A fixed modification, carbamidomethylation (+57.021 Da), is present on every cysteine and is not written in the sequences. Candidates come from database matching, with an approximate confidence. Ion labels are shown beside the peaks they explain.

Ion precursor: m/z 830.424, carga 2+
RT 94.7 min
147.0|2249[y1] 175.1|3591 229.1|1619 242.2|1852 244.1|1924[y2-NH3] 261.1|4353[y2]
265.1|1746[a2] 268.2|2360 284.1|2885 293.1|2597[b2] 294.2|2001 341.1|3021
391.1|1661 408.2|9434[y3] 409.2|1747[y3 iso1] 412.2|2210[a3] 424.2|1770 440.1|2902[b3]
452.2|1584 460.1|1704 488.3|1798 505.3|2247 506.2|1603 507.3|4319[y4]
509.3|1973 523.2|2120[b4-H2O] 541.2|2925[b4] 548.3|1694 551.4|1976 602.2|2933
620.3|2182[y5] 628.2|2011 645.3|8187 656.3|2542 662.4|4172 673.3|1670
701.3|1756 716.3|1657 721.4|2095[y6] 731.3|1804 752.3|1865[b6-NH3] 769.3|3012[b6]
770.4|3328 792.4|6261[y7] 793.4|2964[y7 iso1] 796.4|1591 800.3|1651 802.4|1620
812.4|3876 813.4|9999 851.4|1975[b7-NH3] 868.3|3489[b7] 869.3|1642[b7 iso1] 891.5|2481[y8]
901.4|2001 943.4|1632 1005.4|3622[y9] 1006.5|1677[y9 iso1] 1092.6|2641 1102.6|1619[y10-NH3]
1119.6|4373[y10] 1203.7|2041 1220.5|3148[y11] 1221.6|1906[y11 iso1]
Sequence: [Formyl]-TYFTNNVATLVFNK
Confidence: 75%
Not ruled out: T[Formyl]YFTNNVATLVFNK (confidence 5%)
The doubt is over which residue is modified.
Neutral mass: 1658.833 Da

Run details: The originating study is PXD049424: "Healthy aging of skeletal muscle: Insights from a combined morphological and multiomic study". This sample is of Homo sapiens origin. Sample conditions: material: skeletal muscle biopsy; clinical group: healthy (no neuromuscular disorder); extract: whole tissue protein lysate, tryptic digest. Proteolysis: trypsin. The measurements used Orbitrap Fusion Lumos as the mass spectrometer and HCD for fragmentation. Fragment tolerance: 0.5 m/z.